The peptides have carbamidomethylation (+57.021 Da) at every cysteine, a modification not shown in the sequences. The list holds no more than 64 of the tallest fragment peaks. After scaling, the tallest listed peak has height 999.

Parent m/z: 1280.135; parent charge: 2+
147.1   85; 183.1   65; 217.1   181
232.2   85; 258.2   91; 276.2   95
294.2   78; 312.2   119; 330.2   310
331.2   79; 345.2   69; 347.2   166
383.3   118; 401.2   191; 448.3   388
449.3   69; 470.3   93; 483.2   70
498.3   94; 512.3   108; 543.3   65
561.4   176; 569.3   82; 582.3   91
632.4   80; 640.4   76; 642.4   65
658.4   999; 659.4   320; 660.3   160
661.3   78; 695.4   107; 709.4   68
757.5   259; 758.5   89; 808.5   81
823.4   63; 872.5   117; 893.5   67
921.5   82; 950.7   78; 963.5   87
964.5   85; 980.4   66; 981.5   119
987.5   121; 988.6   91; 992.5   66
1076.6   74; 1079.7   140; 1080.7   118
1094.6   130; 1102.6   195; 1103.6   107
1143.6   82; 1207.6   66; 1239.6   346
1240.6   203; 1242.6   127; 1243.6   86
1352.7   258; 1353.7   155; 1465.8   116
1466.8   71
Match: SELACVYSALILHDDDVPITAEK - secure
Modified residues: only the fixed ones | Molecular formula: C112H179N27O39S | Explained intensity: 76% | Backbone bonds with an ion: 18 of 22 | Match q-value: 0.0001 | Protein: Large ribosomal subunit protein P1 (A0A913Y023) | Protein positions: 5-27 | Measured neutral mass: 2558.255 Da
Assigned peaks:
147.1: y(1)
217.1: b(2)
258.2: y(2)-H2O
276.2: y(2)
312.2: b(3)-H2O
330.2: b(3)
347.2: y(3)
383.3: b(4)-H2O
401.2: b(4)
448.3: y(4)
449.3: y(4) iso1
543.3: b(5)-H2O
561.4: y(5) or b(5)
632.4: a(6)
640.4: y(6)-H2O
642.4: b(6)-H2O
658.4: y(6)
659.4: y(6) iso1
660.3: b(6)
661.3: b(6) iso1
757.5: y(7)
758.5: y(7) iso1
823.4: b(7)
872.5: y(8)
950.7: y(17)++
963.5: b(9)-H2O
981.5: b(9)
987.5: y(9)
988.6: y(9) iso1
1076.6: b(10)-H2O
1094.6: b(10)
1102.6: y(10)
1103.6: y(10) iso1
1207.6: b(11)
1239.6: y(11)
1240.6: y(11) iso1
1352.7: y(12)
1353.7: y(12) iso1
1465.8: y(13)
1466.8: y(13) iso1

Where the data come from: The material is from Exaiptasia diaphana. Recorded for this sample: material: host tissue fraction (symbionts removed). Protease: trypsin. The instrument in this experiment was Orbitrap Fusion Lumos; ions were fragmented by HCD. Fragment masses are of low resolution, good to about 0.5 m/z.